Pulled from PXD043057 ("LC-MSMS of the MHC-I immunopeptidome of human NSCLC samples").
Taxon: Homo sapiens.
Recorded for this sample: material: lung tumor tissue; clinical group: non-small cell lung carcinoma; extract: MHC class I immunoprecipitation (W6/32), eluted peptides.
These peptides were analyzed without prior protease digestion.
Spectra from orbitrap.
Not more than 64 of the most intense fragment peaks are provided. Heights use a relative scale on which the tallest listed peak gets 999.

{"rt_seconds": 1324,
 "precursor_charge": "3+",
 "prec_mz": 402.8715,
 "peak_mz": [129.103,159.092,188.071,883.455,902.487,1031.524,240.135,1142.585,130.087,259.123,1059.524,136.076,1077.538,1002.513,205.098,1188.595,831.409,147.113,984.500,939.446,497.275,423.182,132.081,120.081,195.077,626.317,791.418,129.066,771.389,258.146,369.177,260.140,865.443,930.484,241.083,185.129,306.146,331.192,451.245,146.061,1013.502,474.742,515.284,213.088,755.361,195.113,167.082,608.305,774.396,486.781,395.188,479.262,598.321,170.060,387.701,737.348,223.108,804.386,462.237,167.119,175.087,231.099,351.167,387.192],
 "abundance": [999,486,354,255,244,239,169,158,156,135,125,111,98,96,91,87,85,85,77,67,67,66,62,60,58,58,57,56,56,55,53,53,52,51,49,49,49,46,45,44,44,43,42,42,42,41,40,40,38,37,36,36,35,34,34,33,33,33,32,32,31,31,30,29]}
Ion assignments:
159.092  imm. W
883.455  b7-H2O
1002.513  b8
205.098  y1
984.500  b8-H2O
497.275  b4-H2O
626.317  b5-H2O
258.146  b4 2+
369.177  b3-H2O
241.083  b2-H2O
306.146  y2
515.284  b4
755.361  b6-H2O
231.099  a2
387.192  b3
Putative IDs:
- EEKKEEKTW, very high
Modified residues: none
Calculated monoisotopic mass: 1205.5928 Da
Error: -0.1 ppm
Share of listed intensity explained: 24%
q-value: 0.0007
Taxon: Homo sapiens
Measured neutral mass: 1205.593 Da